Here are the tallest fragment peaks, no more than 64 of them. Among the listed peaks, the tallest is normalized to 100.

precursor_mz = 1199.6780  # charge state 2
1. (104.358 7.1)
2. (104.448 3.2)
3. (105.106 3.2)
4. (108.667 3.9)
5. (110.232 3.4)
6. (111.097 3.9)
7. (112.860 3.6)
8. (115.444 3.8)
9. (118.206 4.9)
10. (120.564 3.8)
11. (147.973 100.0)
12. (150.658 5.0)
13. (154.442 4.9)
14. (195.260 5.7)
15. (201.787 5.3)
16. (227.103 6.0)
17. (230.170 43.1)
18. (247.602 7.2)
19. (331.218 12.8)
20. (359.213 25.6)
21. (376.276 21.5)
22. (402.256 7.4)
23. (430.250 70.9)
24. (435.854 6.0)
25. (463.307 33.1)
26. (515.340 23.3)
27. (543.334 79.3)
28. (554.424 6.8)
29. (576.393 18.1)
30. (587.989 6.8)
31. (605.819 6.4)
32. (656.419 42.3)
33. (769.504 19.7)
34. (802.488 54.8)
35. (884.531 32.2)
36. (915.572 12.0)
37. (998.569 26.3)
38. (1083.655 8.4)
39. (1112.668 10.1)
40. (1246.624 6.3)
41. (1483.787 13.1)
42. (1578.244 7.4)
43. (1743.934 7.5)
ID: [+229.1629]-EAIILDNLQEDLPEISK[+229.1629]
How sure: 99%
Calculated monoisotopic mass: 2397.3409 Da; Error: +0.2 ppm; Backbone bonds with an ion: 12 of 16; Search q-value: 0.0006; Precursor neutral mass: 2397.341 Da
Peak identities:
376.28 → y1
463.31 → y2
576.39 → y3
802.49 → y5
915.57 → y6
359.21 → b1
430.25 → b2
543.33 → b3
656.42 → b4
769.50 → b5
884.53 → b6
998.57 → b7
1483.79 → b11
331.22 → a1
402.26 → a2
515.34 → a3
227.10 → int. PE
230.17 → cleaved tag

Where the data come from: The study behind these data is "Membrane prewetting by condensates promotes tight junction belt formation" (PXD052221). The biological material was derived from Canis lupus familiaris. Sample details: strain: MDCK-II. Digestion of the proteins employed trypsin. Instrument | Orbitrap Fusion Lumos.